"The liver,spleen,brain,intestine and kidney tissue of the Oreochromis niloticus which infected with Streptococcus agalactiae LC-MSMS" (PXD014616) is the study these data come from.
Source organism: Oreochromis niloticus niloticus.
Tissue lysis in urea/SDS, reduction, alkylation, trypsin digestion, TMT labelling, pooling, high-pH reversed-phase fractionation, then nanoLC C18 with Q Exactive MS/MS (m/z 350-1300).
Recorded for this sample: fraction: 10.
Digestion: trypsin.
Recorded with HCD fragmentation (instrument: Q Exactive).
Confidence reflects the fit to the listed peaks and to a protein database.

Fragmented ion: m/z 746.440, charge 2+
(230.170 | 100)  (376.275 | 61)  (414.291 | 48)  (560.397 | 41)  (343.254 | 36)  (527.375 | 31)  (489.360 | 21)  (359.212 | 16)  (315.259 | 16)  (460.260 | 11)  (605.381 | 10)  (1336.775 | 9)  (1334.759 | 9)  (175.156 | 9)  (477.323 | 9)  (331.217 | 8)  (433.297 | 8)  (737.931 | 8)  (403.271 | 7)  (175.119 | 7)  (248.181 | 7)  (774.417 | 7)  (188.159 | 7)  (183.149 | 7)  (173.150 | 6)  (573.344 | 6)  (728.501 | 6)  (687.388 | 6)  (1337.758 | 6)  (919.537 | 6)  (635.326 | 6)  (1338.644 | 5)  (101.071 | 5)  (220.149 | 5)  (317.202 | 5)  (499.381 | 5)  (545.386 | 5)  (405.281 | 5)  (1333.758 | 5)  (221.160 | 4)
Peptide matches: {"[+229.1629]-ETINSIQTK[+229.1629]": "firm"}
Formula: C59[13C]8H116N14[15N]2O21
Intensity explained: 44%
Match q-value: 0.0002
From protein: Elastin microfibril interfacer 1a (emilin1a, I3IYD9)
Species: Oreochromis niloticus
Neutral mass: 1490.865 Da
Interpreted peaks: 230.170 tag ion, 376.275 y(1), 359.212 b(1), 460.260 b(2), 605.381 y(3), 477.323 y(2), 331.217 a(1), 737.931 precursor-NH3++, 774.417 b(5), 573.344 b(3), 687.388 b(4), 919.537 y(6), 101.071 imm. Q